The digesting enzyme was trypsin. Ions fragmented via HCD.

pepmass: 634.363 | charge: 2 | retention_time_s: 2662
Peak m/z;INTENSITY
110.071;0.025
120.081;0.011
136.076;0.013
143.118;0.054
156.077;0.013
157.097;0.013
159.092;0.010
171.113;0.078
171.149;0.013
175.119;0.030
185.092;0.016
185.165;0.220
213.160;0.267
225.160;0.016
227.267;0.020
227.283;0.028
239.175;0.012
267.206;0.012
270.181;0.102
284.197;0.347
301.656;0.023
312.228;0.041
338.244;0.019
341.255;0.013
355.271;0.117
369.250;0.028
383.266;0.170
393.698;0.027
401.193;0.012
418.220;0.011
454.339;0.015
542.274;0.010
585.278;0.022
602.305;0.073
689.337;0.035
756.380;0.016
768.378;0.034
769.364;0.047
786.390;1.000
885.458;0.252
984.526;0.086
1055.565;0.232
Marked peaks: y7 (786.390) | b3 (284.197) | b2 (213.160) | y8 (885.458) | y10 (1055.565) | a2 (185.165) | b4 (383.266) | a4 (355.271) | int(VAV) (270.181) | y9 (984.526) | int(VA) (171.113) | y5 (602.305) | int(VA-28) (143.118) | y7-17 (769.364) | y6 (689.337) | y7-18 (768.378) | y1 (175.119) | int(VAVV) (369.250) | y7^2+ (393.698) | y5-17 (585.278) | int(PS) (185.092) | int(PS-28) (157.097) | y3-17 (401.193) | y3 (418.220) | imm. W (159.092)
Interpretation: LVAVVPSPSWGR (confidence 99%)
Calculated mass: 1266.7085 Da
Matched intensity: 92%
Measured neutral mass: 1266.711 Da
Order not shown by the fragments: L1-V2, P8-S9, W10-G11